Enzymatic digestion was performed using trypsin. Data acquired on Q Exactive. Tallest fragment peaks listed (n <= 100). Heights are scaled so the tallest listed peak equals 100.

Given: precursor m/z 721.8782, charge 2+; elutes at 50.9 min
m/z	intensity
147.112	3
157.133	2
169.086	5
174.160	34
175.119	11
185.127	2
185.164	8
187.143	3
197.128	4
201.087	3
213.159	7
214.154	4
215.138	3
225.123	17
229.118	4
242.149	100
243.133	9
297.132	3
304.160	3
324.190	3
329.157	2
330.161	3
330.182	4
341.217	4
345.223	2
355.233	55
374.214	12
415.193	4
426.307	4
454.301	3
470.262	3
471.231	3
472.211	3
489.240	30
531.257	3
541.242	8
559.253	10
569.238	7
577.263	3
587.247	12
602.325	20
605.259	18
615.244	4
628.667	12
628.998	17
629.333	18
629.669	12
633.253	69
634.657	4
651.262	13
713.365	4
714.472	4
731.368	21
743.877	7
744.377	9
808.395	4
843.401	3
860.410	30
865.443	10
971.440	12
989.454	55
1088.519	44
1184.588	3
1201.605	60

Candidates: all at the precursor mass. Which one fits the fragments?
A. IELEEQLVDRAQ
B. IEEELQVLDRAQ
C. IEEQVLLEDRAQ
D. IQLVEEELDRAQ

D. Ion matches (b and y): 3 for A, 4 for B, 4 for C and 11 for D.

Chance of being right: 0.99
Fragment matches:
  185.164 LV-CO internal
  201.087 y2-NH3
  213.159 LV internal
  214.154 a2
  215.138 EL-CO internal
  225.123 b2-NH3
  229.118 VE internal
  242.149 b2
  243.133 EL internal
  341.217 QLV internal
  355.233 b3
  374.214 y3
  426.307 a4
  454.301 b4
  470.262 QLVE internal
  471.231 y4-H2O
  472.211 y4-NH3
  489.240 y4
  602.325 y5
  713.365 precursor-NH3++
  731.368 y6
  860.410 y7
  971.440 y8-H2O
  989.454 y8
  1088.519 y9
  1184.588 y10-NH3
  1201.605 y10